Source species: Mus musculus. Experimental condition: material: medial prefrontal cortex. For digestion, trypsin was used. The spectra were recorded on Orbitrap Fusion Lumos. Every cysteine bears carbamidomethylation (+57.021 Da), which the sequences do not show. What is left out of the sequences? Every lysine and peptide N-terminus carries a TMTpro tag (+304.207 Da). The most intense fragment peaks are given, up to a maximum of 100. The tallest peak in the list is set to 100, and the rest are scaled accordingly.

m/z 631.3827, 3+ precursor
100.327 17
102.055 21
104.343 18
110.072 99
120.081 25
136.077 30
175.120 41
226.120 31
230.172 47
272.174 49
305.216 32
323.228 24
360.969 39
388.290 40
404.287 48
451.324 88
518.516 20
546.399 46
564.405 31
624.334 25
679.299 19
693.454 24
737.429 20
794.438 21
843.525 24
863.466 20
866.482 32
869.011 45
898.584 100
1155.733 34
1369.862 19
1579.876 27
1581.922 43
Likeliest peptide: SMTLGSLPPKPR, probability 0.99
Mods: only the fixed ones
Share of listed intensity explained: 30%
Bonds covered: 7 of 11
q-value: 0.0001
Species: Mus musculus
Residues whose order the peaks leave open: S1-M2, S6-L7, P8-K10
Ion assignments: y1 (175.120), y2 (272.174), y5 (898.584), y8 (1155.733), y10 (1369.862), b3 (624.334), b4 (737.429), b5 (794.438), b6-H2O (863.466), tag ion (305.216)